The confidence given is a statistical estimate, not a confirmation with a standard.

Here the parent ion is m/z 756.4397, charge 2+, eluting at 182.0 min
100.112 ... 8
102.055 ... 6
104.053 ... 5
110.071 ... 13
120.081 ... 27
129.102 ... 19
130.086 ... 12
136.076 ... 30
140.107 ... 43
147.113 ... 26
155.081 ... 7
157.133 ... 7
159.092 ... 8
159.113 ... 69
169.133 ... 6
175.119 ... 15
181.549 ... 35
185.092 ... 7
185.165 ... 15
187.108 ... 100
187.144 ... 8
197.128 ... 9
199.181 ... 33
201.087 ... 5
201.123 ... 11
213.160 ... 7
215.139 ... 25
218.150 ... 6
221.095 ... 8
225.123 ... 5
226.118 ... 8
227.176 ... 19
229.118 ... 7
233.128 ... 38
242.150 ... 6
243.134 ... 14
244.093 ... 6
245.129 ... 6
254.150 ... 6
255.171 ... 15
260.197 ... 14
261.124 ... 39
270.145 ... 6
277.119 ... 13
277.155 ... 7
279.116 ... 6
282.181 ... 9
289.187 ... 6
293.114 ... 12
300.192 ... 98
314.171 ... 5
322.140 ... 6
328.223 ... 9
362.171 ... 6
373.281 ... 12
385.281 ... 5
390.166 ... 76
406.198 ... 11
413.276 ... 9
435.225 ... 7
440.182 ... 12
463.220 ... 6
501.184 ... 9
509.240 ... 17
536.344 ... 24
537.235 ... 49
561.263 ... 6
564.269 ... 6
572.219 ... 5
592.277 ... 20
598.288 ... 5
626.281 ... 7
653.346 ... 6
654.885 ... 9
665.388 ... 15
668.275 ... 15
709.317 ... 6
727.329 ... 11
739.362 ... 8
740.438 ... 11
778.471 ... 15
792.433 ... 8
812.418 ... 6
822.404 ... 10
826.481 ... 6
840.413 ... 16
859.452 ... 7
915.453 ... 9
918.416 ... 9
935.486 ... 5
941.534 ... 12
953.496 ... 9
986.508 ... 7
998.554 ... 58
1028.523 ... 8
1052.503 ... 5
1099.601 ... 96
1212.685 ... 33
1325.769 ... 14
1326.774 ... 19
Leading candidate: SVLLTGYLEYLIK (almost certain)
Modifications: none; Molecular formula: C73H118N14O20; Monoisotopic mass: 1510.8647 Da; Precursor mass error: +0.1 ppm; Intensity explained: 44%; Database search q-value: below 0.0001; Source protein: Kynureninase (KYNU, Q16719); Organism: Homo sapiens; Order taken from the database: S1-V2
Fragment annotation: y1 = 147.113 | y2 = 260.197 | y3 = 373.281 | y4 = 536.344 | y5 = 665.388 | y6 = 778.471 | y7 = 941.534 | y8 = 998.554 | y9 = 1099.601 | y10 = 1212.685 | y11 = 1325.769 | b2 = 187.108 | b3 = 300.192 | b4 = 413.276 | y1-H2O = 129.102 | y1-NH3 = 130.086 | b3-H2O = 282.181 | a2 = 159.113 | a4 = 385.281 | int. TGY = 322.140 | int. LLT = 328.223 | int. YLE = 406.198 | int. LTGY = 435.225 | int. GYLE = 463.220 | imm. E = 102.055 | imm. Y = 136.076 | y11 isotope = 1326.774

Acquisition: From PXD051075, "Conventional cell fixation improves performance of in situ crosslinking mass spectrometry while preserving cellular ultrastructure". The study covers Escherichia coli and Homo sapiens. Sample details: strain: A549; material: cells; treatment: no fixation; dose: 1 mM labeling reagent; time: 30 min labeling; medium: Ham's F-12K with 10% FBS. Proteins were proteolysed with trypsin. Acquired on Orbitrap Eclipse with HCD.